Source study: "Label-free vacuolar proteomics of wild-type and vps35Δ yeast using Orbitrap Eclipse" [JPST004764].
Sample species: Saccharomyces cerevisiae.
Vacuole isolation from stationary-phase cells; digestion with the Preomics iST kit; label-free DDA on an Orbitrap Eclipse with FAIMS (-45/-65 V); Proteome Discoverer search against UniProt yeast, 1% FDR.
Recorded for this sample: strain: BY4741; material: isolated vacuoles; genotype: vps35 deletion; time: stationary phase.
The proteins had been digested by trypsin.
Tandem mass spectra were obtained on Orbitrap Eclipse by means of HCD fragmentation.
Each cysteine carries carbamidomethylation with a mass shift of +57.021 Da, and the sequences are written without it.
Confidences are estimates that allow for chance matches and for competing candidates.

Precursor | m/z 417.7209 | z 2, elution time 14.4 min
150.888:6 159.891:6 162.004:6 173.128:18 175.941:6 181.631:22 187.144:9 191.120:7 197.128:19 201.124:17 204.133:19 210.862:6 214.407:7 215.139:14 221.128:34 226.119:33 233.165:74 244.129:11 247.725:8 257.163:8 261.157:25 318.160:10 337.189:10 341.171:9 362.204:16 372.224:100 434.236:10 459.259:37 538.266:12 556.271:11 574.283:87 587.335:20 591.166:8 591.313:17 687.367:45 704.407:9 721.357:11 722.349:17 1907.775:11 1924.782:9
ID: FLDSPQK
ID confidence: confident, 98%
Monoisotopic mass: 833.4283 Da; Explained intensity: 57%; Protein match: Rho-type GTPase-activating protein 2 (RGA2, Q06407); Observed mass: 833.427 Da; Stretches of unproven order: P5-K7
Ions assigned: y3 (372.224) | y5 (574.283) | a2 (233.165) | y6 (687.367) | y4 (459.259) | y4-H2O^2 (221.128) | int. PQ (226.119) | b2 (261.157) | y5-H2O (556.271) | y2-H2O (257.163)